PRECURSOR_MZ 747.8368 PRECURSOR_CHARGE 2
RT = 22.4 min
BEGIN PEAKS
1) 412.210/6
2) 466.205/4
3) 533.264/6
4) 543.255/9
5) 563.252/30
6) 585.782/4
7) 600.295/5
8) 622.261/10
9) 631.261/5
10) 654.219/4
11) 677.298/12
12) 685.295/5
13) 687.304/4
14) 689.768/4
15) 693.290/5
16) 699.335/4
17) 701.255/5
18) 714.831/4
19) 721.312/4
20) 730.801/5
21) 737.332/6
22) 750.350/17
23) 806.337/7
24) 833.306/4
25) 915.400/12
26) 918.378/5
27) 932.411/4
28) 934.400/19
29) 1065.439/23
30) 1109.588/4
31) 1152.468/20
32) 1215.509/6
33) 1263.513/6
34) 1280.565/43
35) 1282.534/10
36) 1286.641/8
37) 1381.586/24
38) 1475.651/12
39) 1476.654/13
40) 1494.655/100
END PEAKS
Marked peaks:
y3 +HYF	466.21
y4 +P	563.25
y5 +N	677.30
y6 +E	806.34
y7 +Q	934.40
y8 +M	1065.44
y9 +S	1152.47
y11 +TQ	1381.59
b8	932.41
y10-NH3	1263.51
b4-H2O	412.21
b5-H2O	543.26
precursor	1494.66
Call: LTQSMQENPHYF
Conf.: 0.99
Could also be: n/a
Chemical formula: C66H95N17O21S
Monoisotopic mass: 1493.6609 Da
Error: -1.2 ppm
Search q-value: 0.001
From protein: Acetyltransferase component of pyruvate dehydrogenase complex (PDIGIT_LOCUS283, A0A9W4U2Q0)
Neutral mass: 1493.659 Da
Order not shown by the fragments: T2-Q3, H10-F12

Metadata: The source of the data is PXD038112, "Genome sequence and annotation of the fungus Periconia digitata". Organism of origin: Periconia digitata. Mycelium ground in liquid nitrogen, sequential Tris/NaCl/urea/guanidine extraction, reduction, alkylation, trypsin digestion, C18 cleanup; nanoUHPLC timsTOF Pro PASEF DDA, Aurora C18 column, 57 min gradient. Sample details: strain: Y3 (CNCM I-4278); material: mycelium. The peptides result from digestion with trypsin. Acquisition was done on timsTOF Pro.